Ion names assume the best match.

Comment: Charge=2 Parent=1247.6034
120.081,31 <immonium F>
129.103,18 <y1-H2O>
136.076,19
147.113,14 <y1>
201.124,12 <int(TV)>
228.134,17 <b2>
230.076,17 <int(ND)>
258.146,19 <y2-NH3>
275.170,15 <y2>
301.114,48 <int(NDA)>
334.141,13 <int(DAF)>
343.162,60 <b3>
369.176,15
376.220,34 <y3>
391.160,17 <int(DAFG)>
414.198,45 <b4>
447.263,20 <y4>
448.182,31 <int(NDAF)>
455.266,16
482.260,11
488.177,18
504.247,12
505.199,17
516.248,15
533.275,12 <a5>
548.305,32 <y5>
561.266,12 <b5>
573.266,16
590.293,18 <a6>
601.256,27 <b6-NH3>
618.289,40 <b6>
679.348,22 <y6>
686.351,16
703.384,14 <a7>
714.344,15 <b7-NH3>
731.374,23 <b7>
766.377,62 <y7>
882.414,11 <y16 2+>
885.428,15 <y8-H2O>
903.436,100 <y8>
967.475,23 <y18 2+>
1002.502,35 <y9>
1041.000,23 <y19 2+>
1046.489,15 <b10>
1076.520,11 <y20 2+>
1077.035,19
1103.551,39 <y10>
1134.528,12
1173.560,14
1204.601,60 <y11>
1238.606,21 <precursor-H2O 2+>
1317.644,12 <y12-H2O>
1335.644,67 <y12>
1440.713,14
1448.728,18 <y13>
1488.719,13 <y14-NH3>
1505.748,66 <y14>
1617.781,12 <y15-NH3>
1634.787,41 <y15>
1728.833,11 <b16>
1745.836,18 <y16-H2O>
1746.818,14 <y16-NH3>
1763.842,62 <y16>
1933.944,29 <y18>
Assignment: INDAFGIEEGLMTTVHSMTATQK (confidence 99%)
PTMs: none
Elemental formula: C106H172N28O37S2
Calculated monoisotopic mass: 2493.1880 Da
Mass error: +1.7 ppm
Share of listed intensity explained: 87%
Cleavages seen: 21 of 22
Measured neutral mass: 2493.192 Da

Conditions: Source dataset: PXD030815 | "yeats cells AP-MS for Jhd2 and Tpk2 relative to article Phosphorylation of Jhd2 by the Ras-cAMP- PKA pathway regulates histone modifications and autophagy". The sample was obtained from Saccharomyces cerevisiae. Recorded for this sample: material: affinity-purified protein complexes from cell lysate; medium: YPD rich medium; time: grown to OD600 1.0; extract: anti-FLAG or IgG bead affinity purification, on-bead trypsin digest. The protease used was trypsin. How were the spectra acquired? On Q Exactive HF, using HCD.